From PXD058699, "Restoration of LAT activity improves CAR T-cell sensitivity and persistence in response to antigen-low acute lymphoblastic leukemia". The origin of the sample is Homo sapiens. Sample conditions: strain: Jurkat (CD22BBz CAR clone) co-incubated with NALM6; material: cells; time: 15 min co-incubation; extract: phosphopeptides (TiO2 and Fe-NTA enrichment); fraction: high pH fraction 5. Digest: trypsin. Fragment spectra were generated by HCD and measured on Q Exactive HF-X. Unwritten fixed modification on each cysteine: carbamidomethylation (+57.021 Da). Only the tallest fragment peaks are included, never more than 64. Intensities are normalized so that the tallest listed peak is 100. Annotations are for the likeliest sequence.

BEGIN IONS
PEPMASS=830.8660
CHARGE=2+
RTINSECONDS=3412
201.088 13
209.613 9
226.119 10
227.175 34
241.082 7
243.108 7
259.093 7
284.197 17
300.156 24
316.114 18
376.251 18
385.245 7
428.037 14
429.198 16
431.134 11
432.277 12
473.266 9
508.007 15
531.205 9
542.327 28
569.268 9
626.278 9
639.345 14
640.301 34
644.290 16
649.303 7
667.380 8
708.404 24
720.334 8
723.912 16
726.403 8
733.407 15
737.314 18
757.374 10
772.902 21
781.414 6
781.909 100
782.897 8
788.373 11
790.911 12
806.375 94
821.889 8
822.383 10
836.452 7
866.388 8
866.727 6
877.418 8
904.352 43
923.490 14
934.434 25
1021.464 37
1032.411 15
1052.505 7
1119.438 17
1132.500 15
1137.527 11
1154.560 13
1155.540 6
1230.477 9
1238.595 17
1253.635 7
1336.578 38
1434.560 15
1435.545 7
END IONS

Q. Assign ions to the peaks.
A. y3 +PQK[Label:2H(4)] = 376.251; y5 +PS[Phospho] = 640.301; y7 +PS[Phospho] = 904.352; y9 +GA = 1032.411; y10 +S = 1119.438; y13 +GEE = 1434.560; b2 +IL = 227.175; b3 +G = 284.197; b8 = 757.374; y5-H3PO4 = 542.327; y7-H3PO4 = 806.375; y8-H3PO4 = 877.418; y9-H3PO4 = 934.434; y10-H3PO4 = 1021.464; y11-H2O = 1230.477; y13-H3PO4 = 1336.578; internal-PQ = 226.119; internal-EE-H2O = 241.082; internal-EE = 259.093; internal-LGE = 300.156; internal-GEE = 316.114; internal-LGEE = 429.198

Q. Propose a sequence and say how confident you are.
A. {"ILGEESGAPS[Phospho]PS[Phospho]PQK[Label:2H(4)]": "99%"}

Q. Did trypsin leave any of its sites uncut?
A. Missed cleavages: none.